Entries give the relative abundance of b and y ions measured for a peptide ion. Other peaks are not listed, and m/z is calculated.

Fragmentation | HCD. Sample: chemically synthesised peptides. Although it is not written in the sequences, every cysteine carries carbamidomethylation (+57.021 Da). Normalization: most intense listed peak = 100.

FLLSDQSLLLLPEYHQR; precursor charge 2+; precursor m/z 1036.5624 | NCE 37
175.119 (15%) (y_1);
261.160 (49%) (b_2);
303.178 (12%) (y_2);
374.244 (10%) (b_3);
440.236 (12%) (y_3);
461.276 (5%) (b_4);
576.303 (3%) (b_5);
603.300 (31%) (y_4);
704.361 (3%) (b_6);
732.342 (4%) (y_5);
791.393 (4%) (b_7);
829.395 (100%) (y_6);
904.477 (3%) (b_8);
942.479 (42%) (y_7);
1017.562 (1%) (b_9);
1055.563 (40%) (y_8);
1168.647 (31%) (y_9);
1281.731 (14%) (y_10);
1368.763 (16%) (y_11);
1496.822 (7%) (y_12);
1611.849 (4%) (y_13);
1698.881 (5%) (y_14);
1811.965 (1%) (y_15)

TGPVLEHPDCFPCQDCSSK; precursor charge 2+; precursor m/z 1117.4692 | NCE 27
256.129 (10%) (b_3);
321.177 (14%) (y_3);
355.198 (13%) (b_4);
468.282 (18%) (b_5);
481.208 (41%) (y_4);
596.234 (23%) (y_5);
597.324 (23%) (b_6);
724.293 (7%) (y_6);
734.383 (92%) (b_7);
819.311 (21%) (y_13 2+);
884.324 (11%) (y_7);
940.374 (28%) (y_15 2+);
946.463 (17%) (b_9);
981.376 (54%) (y_8);
1038.435 (20%) (y_17 2+);
1066.945 (9%) (y_18 2+);
1106.494 (12%) (b_10);
1128.445 (16%) (y_9);
1253.562 (37%) (b_11);
1288.475 (15%) (y_10);
1403.502 (10%) (y_11);
1500.555 (100%) (y_12);
1637.614 (30%) (y_13);
1753.731 (15%) (b_15);
1766.657 (9%) (y_14)

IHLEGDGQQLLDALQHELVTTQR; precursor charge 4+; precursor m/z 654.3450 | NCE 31
175.119 (3%) (y_1);
251.150 (12%) (b_2);
253.140 (1%) (y_4 2+);
303.178 (2%) (y_2);
333.166 (2%) (b_6 2+);
361.677 (5%) (b_7 2+);
364.234 (9%) (b_3);
404.225 (5%) (y_3);
425.706 (19%) (b_8 2+);
489.736 (25%) (b_9 2+);
492.267 (9%) (y_8 2+);
493.277 (12%) (b_4);
505.273 (18%) (y_4);
508.611 (2%) (y_13 3+);
546.278 (9%) (b_10 2+);
550.298 (4%) (b_5);
556.296 (4%) (y_9 2+);
588.992 (1%) (y_15 3+);
590.304 (1%) (b_16 3+);
602.820 (1%) (b_11 2+);
604.341 (11%) (y_5);
612.838 (9%) (y_10 2+);
648.357 (26%) (y_11 2+);
660.333 (1%) (b_12 2+);
665.325 (16%) (b_6);
705.870 (77%) (y_12 2+);
717.425 (9%) (y_6);
722.347 (12%) (b_7);
762.412 (100%) (y_13 2+);
818.954 (45%) (y_14 2+);
846.468 (10%) (y_7);
850.405 (19%) (b_8);
882.984 (12%) (y_15 2+);
949.474 (2%) (b_17 2+);
978.464 (21%) (b_9);
983.527 (12%) (y_8);
1006.016 (1%) (b_18 2+);
1091.548 (5%) (b_10);
1111.585 (4%) (y_9);
1224.670 (1%) (y_10)

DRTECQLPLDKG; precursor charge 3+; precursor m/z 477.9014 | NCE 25
204.134 (3%) (y_2);
265.153 (23%) (y_5 2+);
272.135 (1%) (b_2);
319.161 (8%) (y_3);
321.695 (2%) (y_6 2+);
331.632 (8%) (b_5 2+);
373.183 (1%) (b_3);
395.661 (14%) (b_6 2+);
432.245 (4%) (y_4);
452.203 (7%) (b_7 2+);
502.226 (12%) (b_4);
529.298 (100%) (y_5);
642.382 (7%) (y_6);
662.256 (12%) (b_5);
770.441 (1%) (y_7);
790.315 (54%) (b_6);
903.399 (10%) (b_7)

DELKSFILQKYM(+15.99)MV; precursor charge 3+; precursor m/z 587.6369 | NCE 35
118.086 (65%) (y_1);
245.077 (100%) (b_2);
358.161 (40%) (b_3);
396.162 (14%) (y_3);
559.225 (9%) (y_4);
573.288 (22%) (b_5);
683.374 (28%) (b_11 2+);
687.320 (45%) (y_5);
720.356 (82%) (b_6);
833.440 (62%) (b_7);
928.463 (25%) (y_7);
946.524 (12%) (b_8);
1074.583 (18%) (b_9)

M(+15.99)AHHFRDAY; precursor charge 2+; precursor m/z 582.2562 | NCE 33
182.081 (7%) (y_1);
219.080 (2%) (b_2);
356.139 (18%) (b_3);
404.690 (15%) (y_6 2+);
456.201 (19%) (b_7 2+);
473.220 (71%) (y_7 2+);
491.719 (14%) (b_8 2+);
493.198 (5%) (b_4);
508.738 (14%) (y_8 2+);
524.246 (10%) (y_4);
671.315 (51%) (y_5);
808.374 (100%) (y_6);
945.433 (24%) (y_7);
1016.470 (4%) (y_8)